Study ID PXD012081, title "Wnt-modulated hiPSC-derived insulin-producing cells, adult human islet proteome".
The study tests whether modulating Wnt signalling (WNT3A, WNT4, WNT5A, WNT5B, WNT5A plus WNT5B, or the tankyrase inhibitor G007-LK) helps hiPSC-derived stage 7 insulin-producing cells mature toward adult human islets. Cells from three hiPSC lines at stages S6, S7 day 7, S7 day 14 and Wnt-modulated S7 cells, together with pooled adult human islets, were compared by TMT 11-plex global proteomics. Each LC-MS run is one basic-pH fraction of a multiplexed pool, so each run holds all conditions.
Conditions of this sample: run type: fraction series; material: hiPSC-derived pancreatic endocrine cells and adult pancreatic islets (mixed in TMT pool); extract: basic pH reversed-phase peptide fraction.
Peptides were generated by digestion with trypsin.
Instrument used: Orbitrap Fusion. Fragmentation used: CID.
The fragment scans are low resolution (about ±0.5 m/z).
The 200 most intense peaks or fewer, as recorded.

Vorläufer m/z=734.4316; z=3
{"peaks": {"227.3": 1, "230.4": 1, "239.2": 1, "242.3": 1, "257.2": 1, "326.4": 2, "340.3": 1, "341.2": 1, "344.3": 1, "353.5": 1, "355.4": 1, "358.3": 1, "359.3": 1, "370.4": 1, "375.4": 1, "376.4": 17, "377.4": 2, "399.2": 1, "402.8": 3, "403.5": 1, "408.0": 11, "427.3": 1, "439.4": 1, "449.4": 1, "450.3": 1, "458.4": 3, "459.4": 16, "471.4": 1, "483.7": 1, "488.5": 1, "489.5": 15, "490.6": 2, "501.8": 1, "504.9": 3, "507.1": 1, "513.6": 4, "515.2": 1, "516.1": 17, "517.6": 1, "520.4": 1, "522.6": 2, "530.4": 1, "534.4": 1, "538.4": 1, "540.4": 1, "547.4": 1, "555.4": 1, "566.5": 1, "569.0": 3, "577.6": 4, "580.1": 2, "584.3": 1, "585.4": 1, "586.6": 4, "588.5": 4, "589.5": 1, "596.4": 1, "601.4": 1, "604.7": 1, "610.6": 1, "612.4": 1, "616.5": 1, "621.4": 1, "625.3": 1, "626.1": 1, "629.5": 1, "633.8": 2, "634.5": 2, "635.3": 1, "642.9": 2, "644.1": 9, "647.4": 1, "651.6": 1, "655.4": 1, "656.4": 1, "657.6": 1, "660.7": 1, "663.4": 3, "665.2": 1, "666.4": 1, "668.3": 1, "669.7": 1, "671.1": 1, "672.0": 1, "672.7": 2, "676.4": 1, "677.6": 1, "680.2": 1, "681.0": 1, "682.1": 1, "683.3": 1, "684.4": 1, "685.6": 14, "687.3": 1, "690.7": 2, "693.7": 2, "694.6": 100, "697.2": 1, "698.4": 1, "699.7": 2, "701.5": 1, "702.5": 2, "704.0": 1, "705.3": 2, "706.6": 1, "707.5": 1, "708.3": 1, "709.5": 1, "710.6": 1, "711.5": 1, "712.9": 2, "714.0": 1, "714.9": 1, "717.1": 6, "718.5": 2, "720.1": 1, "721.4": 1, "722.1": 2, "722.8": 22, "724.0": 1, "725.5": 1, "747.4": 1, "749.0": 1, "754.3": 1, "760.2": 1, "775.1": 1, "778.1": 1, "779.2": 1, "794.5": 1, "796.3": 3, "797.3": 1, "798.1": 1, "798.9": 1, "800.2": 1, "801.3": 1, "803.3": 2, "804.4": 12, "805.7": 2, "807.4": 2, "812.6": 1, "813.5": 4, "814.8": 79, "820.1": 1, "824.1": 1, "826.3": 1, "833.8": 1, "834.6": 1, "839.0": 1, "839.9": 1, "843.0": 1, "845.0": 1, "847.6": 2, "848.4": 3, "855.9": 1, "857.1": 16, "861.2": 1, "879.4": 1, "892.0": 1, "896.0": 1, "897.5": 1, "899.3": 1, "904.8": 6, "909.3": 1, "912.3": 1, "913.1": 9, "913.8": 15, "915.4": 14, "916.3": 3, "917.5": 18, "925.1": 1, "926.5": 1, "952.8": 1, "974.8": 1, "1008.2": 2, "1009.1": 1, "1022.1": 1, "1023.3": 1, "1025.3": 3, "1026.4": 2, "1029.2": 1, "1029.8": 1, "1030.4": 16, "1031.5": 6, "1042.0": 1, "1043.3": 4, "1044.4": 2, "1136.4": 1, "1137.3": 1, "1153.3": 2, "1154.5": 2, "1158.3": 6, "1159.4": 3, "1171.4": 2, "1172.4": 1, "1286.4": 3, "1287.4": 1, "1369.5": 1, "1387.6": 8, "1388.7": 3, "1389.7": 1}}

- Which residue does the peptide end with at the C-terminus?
  K, lysine.

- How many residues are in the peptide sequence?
  Number of residues: 16.

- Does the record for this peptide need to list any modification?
  Yes. What should be reported: a TMT 6/10/11-plex tag on the N-terminus and a TMT 6/10/11-plex tag on K16.

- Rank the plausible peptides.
    (+229.16)-DTTSAVLIQQTPEVIK(+229.16), 0.99

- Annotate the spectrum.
  y1 376.4
y2 489.5
y3 588.5
y5 814.8
y5^2 408.0
y6 915.4
y6^2 458.4
y7^2 522.6
y8^2 586.6
b5 705.3
b6 804.4
b7 917.5
b7^2 459.4
b8 1030.4
b8^2 516.1
b9^2 580.1
b10^2 644.1
b11 1387.6
b11^2 694.6
b14^2 857.1
b15^2 913.8
b11-H2O^2 685.6
y1 M+1 377.4
y2 M+1 490.6
y3 M+1 589.5
y6 M+1 916.3
b8 M+1 1031.5
b11 M+1 1388.7

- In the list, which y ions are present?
  y1, y2, y3, y5, y6, y7 and y8.

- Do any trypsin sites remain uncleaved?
  It has none.

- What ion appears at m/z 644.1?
  The peak at m/z 644.1 is b10^2: the first 10 residues (DTTSAVLIQQ), charge 2+.